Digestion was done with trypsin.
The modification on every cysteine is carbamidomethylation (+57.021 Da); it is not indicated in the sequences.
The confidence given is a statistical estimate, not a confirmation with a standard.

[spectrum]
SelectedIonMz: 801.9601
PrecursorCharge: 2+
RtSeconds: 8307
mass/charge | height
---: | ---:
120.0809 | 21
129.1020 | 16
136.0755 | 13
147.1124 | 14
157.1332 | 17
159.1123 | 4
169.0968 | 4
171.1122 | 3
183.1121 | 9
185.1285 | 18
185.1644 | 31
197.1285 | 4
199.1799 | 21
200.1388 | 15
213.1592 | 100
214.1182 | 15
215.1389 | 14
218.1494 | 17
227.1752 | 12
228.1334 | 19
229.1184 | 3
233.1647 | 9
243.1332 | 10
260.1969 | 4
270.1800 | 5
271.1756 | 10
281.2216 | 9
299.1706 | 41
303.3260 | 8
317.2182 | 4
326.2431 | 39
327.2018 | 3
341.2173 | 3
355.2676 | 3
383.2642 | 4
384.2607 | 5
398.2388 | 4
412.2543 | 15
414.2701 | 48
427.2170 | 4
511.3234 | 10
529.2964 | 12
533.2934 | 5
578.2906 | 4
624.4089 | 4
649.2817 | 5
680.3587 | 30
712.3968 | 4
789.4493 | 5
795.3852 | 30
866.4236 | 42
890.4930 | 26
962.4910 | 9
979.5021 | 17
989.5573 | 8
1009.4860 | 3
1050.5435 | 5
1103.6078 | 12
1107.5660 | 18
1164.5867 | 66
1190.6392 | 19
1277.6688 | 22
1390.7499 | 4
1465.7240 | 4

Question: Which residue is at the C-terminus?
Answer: K, that is, lysine.

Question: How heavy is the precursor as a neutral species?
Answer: Multiplying (m/z − 1.00728) by 2 gives a neutral mass of 1601.906 Da.

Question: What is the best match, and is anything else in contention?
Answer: VLIIGGAIAN(+0.98)FTDVAK
How sure: 99%

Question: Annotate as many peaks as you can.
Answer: y1 147.1124, y2 218.1494, y3 317.2182, y5 533.2934, y6 680.3587, y7 795.3852, y8 866.4236, y9 979.5021, y10 1050.5435, y11 1107.5660, y12 1164.5867, y13 1277.6688, y14 1390.7499, b2 213.1592, b3 326.2431, b7 624.4089, y1-H2O 129.1020, y2-H2O 200.1388, a2 185.1644, internal-AI-CO 157.1332, internal-IG 171.1122, internal-AI 185.1285, internal-LI-CO 199.1799, internal-LI 227.1752, internal-IGG 228.1334, internal-IGGA 299.1706, internal-IIGG 341.2173, imm F 120.0809